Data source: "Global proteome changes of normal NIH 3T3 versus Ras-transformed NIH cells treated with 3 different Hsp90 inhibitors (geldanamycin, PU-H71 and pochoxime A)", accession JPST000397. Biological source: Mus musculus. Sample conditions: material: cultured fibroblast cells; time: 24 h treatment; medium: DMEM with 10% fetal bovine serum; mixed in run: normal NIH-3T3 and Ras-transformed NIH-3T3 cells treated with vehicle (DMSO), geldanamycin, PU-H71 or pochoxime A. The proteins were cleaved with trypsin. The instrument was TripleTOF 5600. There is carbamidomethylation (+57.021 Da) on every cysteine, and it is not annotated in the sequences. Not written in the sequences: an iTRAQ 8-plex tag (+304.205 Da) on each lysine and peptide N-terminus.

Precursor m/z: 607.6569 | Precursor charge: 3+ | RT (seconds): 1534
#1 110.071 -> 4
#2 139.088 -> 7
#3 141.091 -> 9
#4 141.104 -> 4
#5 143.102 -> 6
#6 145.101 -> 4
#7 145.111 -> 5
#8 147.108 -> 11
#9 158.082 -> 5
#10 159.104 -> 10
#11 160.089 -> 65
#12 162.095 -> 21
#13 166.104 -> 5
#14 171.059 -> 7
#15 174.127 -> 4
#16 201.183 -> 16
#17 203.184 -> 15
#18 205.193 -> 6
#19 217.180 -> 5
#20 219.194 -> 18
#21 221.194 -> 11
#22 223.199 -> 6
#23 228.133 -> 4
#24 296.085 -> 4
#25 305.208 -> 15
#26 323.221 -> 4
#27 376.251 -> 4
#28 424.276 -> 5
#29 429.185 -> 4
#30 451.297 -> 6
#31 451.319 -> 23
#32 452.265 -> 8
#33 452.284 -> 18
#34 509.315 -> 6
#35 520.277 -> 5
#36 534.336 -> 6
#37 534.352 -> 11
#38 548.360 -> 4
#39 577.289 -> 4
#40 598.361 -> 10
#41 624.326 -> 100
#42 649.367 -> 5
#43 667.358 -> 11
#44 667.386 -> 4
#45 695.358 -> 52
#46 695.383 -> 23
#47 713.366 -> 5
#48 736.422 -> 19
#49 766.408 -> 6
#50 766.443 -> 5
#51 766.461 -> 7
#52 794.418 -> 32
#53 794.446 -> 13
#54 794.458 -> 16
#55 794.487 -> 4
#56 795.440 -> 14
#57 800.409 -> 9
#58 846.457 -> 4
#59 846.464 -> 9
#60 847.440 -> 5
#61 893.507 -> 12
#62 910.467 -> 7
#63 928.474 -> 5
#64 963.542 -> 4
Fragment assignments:
* 451.319 = y1
* 452.284 = b1
* 598.361 = y2
* 624.326 = b3
* 695.358 = b4
* 736.422 = y4-CH4SO
* 766.443 = a5
* 794.446 = b5
* 800.409 = y4
* 893.507 = b6
* 910.467 = y5-H2O
* 928.474 = y5
* 963.542 = y6-CH4SO
Assignment: FGDAVVQSDM(+15.99)K (high)
Formula: C65[13C]14H129N19[15N]2O25S | Calculated mass: 1819.9600 Da | Matched intensity: 37% | Backbone bonds with an ion: 8 of 10 | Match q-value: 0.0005 | Observed mass: 1819.949 Da